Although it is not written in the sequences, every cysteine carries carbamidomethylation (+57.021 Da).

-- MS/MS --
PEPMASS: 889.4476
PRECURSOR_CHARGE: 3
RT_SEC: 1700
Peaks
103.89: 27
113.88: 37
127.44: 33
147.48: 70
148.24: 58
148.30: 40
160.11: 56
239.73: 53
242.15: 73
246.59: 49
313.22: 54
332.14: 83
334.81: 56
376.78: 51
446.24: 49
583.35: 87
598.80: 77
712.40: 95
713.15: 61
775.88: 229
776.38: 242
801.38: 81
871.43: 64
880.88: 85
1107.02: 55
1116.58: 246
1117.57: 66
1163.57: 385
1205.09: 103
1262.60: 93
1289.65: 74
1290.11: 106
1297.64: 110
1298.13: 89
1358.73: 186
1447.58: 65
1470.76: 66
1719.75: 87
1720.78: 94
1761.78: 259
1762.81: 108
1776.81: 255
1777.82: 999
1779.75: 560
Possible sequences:
1. AAVVPQEHQGVPQEPQGLPDQQASR | 90%
Theoretical neutral mass: 2665.3208 Da
Annotated peaks:
801.38 y7
598.80 y11(2+)
775.88 y14(2+)
1163.57 y21(2+)
1298.13 y24(2+)
1107.02 z20(2+)
1205.09 z22(2+)
1290.11 z24(2+)
242.15 b3
1116.58 b11
1470.76 b14
160.11 c2
583.35 c6
712.40 c7
1358.73 c13
1289.65 y24-NH3(2+)
446.24 z4+H
776.38 y14(2+)+i

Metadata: The sample: run type: standard; material: synthetic tryptic peptide pool. Mass spectrometer: Orbitrap Fusion ETD. Fragmentation method: EThcD. The peptides are synthetic standards.